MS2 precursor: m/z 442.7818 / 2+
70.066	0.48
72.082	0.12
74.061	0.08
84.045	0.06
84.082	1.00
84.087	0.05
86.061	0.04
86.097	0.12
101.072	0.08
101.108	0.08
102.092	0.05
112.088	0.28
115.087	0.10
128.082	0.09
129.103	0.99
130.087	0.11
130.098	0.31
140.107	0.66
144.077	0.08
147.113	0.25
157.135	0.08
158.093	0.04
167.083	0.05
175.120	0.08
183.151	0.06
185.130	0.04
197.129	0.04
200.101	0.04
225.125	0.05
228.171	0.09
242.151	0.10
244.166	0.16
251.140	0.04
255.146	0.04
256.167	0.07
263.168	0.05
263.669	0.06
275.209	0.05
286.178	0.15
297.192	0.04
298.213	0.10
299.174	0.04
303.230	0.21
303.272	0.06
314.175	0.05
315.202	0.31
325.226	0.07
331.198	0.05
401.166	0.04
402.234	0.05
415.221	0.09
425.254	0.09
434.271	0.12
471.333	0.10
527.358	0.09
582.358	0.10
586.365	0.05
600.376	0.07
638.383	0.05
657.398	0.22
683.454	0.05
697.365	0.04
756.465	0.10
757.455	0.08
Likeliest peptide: KVAVATPAK
ID confidence: 50%
Competing matches: KVAK(+56.03)SPAK (prob. 25%)
More than one peptide fits the precursor and some of the fragments.
Neutral mass: 883.549 Da
What each peak is (best match):
* 84.08 = imm K-NH3
* 129.10 = y1-H2O
* 70.07 = imm P
* 315.20 = y3
* 147.11 = y1
* 657.40 = y7
* 434.27 = prec-NH3 2+
* 72.08 = imm V
* 130.09 = y1-NH3
* 242.15 = internal AVA
* 756.47 = y8
* 228.17 = b2
* 74.06 = imm T
* 101.11 = a1
* 586.37 = y6
* 297.19 = y3-H2O

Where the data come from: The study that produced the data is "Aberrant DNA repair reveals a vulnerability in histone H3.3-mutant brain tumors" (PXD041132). Origin (species): Homo sapiens. Total extracts run on SDS-PAGE; histone and SNAP-H3.3 bands excised, propionylated, trypsin digested, C8 StageTip cleaned; C18 nanoLC 50-min gradient, Q Exactive HF DDA top10. enzyme=trypsin. Instrument = Q Exactive HF; fragmentation = HCD.